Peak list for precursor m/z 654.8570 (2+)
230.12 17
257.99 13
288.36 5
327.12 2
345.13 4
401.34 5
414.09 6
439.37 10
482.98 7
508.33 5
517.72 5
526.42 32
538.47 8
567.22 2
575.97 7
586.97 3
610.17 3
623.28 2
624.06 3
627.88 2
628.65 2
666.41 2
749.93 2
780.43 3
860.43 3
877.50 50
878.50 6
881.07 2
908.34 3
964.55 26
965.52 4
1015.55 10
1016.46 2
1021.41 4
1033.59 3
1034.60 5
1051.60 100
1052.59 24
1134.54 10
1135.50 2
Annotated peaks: [(288.36, "y2 +LR"), (401.34, "y3 +L"), (538.47, "y4 +H"), (666.41, "y5 +Q"), (780.43, "y6 +N"), (877.50, "y7 +P"), (439.37, "y7²⁺"), (964.55, "y8 +S"), (482.98, "y8²⁺"), (1051.60, "y9 +S"), (526.42, "y9²⁺"), (575.97, "y10²⁺ +V"), (257.99, "b2 +(cam)-TV"), (345.13, "b3 +S"), (908.34, "b8"), (1021.41, "b9 +L"), (1134.54, "b10 +L"), (860.43, "y7-NH3"), (1033.59, "y9-H2O"), (1034.60, "y9-NH3"), (327.12, "b3-H2O"), (414.09, "b4-H2O"), (230.12, "a2"), (878.50, "y7 13C"), (965.52, "y8 13C"), (1052.59, "y9 13C"), (1135.50, "b10 13C")]
Candidate sequences:
  (cam)-TVSSPNQHLLR | toss-up, 60%

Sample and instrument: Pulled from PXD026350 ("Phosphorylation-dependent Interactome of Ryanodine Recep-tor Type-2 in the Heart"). Sample source (organism): Mus musculus. Conditions of this sample: material: heart ventricle lysate. Protease used: trypsin. Recorded with CID fragmentation (instrument: LTQ Orbitrap Discovery). Fragments were measured at unit resolution, so match them within 0.5 m/z.